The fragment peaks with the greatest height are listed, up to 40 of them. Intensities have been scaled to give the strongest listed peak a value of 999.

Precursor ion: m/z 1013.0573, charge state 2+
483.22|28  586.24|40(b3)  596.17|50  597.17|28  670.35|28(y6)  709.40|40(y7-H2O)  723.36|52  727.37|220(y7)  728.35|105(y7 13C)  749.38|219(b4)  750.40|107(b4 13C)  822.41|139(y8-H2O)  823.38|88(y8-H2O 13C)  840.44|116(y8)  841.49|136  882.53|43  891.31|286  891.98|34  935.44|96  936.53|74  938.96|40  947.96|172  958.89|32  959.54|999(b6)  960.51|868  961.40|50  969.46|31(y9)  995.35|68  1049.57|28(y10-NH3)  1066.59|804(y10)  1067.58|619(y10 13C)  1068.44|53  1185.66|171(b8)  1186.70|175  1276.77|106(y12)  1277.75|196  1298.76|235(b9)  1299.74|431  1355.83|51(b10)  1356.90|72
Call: (tmt)-LENYPIPELGPNDVLL [90%]
Modified residues: a TMT 6/10/11-plex tag on the N-terminus
Molecular formula: C91[13C]4H150N19[15N]O28
Precursor error: -1.6 ppm
Bond coverage: 7 of 15
Source protein: Sorbitol dehydrogenase (Sord, P27867)
Position in protein: 22-37
Taxon: Rattus norvegicus
Termini: one end was not made by the enzyme
Order not fixed by the main ion series: L1-N3, P5-I6, P11-L16

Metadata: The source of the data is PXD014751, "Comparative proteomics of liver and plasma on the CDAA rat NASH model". Biological source: Rattus norvegicus. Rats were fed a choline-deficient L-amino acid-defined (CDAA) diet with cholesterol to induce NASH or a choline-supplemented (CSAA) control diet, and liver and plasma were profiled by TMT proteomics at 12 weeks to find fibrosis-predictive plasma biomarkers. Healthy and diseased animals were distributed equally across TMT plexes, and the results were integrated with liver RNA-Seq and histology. Sample conditions: strain: Han Wistar (RjHan:WI); time: 12 weeks on diet; diet: CDAA and CSAA animals mixed in one TMT plex. The protease here was trypsin. How were the spectra acquired? On Orbitrap Fusion Lumos, using CID. Fragment tolerance: 0.5 m/z.